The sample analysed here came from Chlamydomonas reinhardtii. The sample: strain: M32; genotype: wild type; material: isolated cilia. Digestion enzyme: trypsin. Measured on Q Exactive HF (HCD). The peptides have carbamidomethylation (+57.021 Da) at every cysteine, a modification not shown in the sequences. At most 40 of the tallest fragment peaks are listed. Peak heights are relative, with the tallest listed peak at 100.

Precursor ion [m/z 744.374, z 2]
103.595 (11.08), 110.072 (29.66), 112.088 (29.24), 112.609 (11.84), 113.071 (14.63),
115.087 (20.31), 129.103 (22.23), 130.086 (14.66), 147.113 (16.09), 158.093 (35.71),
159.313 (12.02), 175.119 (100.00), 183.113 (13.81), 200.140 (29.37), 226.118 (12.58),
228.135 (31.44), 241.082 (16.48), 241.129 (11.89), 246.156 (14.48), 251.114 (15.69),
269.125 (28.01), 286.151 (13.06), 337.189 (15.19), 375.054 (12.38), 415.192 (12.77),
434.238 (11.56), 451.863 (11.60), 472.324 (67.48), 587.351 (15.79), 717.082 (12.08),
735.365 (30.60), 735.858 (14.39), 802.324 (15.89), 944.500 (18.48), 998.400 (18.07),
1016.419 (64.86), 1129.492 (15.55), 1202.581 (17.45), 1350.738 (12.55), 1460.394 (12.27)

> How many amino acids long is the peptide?
Its length is 12 residues.

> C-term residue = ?
That is arginine (R).

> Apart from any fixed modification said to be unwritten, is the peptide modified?
Negative.

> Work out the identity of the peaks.
y1 +R at 175.12 | y2 +A at 246.16 | y4 +LI at 472.32 | y5 +D at 587.35 | y8 +EEV at 944.50 | y10 +EE at 1202.58 | b2 +ER at 286.15 | b3 +E at 415.19 | b6 +EEE at 802.32 | b8 +VD at 1016.42 | b9 +L at 1129.49 | y1-NH3 at 158.09 | b2-NH3 at 269.13 | b8-H2O at 998.40 | prec-H2O 2+ at 735.37 | prec-NH3 2+ at 735.86 | imm(R-NH3) at 112.09

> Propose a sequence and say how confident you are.
EREEEEVDLIAR
Conf.: 0.99

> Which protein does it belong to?
Uncharacterized protein (CHLRE_13g567500v5, A0A2K3CZI3), residues 647 to 658.

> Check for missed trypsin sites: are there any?
Missed cleavages: 1; C-terminal to R2.

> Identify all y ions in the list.
y1, y2, y4, y5, y8 and y10.